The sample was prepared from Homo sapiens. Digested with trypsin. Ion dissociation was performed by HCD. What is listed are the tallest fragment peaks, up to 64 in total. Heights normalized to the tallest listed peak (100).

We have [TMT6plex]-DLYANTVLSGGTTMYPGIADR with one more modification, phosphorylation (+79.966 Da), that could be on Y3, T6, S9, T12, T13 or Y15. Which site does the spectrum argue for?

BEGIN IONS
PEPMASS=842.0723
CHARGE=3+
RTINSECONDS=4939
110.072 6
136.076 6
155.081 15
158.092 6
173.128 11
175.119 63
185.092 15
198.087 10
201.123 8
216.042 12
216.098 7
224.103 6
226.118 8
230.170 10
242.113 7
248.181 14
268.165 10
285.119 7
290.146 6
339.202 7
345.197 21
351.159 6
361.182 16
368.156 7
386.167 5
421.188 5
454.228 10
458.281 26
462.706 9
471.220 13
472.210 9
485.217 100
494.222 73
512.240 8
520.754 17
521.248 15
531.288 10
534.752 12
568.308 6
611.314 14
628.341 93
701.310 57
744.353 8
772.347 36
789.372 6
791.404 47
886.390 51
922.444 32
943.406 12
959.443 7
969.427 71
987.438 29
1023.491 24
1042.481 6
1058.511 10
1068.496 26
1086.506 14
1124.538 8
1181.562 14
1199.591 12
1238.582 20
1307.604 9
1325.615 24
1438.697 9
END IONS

It is Y3, and not T6, that fits b3 at 701.310, b4 at 772.347 and b5 at 886.390. The signal assigned to b3 at 701.310, b4 at 772.347 and b5 at 886.390 is compatible with Y3 and not with S9. Agreement with b3 at 701.310, b4 at 772.347 and b5 at 886.390 is found for Y3 but not for T12. The site turns out to be Y3: [TMT6plex]-DLY[Phospho]ANTVLSGGTTMYPGIADR.

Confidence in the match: 0.99
Fragment annotation: 628.34 is y6; 969.43 is b6-H2O; 175.12 is y1; 701.31 is b3; 886.39 is b5; 791.40 is y7; 772.35 is b4; 922.44 is y8; 987.44 is b6; 458.28 is b2; 1068.50 is b7-H2O; 1023.49 is y9; 1325.62 is y13; 345.20 is b1; 1238.58 is y12; 361.18 is y3; 155.08 is internal PG; 1181.56 is y11; 1086.51 is b7; 611.31 is y6-NH3; 1199.59 is b8; 216.04 is Imm-Y(ph); 173.13 is internal TV-CO; 198.09 is internal NT-H2O; 268.17 is internal PGI; 230.17 is cleaved tag; 531.29 is y5; 454.23 is internal PGIAD; 1058.51 is a7; 1438.70 is y14; 1307.60 is y13-H2O; 1124.54 is y10; 201.12 is internal TV; 744.35 is a4; 339.20 is internal PGIA; 216.10 is internal NT; 959.44 is a6; 136.08 is Imm-Y; 158.09 is y1-NH3; 290.15 is y2